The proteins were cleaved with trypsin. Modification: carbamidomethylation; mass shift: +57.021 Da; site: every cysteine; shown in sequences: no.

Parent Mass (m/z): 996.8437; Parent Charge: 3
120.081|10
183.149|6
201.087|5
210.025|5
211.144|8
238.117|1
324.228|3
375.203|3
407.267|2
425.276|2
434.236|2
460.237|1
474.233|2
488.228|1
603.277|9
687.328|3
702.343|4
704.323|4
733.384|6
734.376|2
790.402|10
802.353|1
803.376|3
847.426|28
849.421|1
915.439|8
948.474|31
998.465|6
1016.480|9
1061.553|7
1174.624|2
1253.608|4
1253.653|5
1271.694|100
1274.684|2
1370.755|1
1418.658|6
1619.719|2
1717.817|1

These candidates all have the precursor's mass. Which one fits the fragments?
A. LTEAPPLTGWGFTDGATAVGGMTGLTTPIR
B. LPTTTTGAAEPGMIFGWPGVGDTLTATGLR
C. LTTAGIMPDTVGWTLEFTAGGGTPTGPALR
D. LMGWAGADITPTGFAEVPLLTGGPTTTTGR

The answer is D. Count the b and y ions that match: 0 for A, 1 for B, 0 for C and 16 for D.

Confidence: 99%
Fragment ions: 434.236 [y4] | 733.384 [y7] | 790.402 [y8] | 847.426 [y9] | 948.474 [y10] | 1061.553 [y11] | 1174.624 [y12] | 1271.694 [y13] | 1370.755 [y14] | 488.228 [b4] | 687.328 [b7] | 802.353 [b8] | 915.439 [b9] | 1016.480 [b10] | 1418.658 [b14] | 1717.817 [b17] | 998.465 [b10-H2O] | 1253.608 [b13-H2O] | 460.237 [a4] | 183.149 [internal PL-CO] | 201.087 [internal AE] | 211.144 [internal PL] | 324.228 [internal PLL] | 425.276 [internal PLLT] | 474.233 [internal PTGFA] | 603.277 [internal PTGFAE] | 120.081 [imm. F]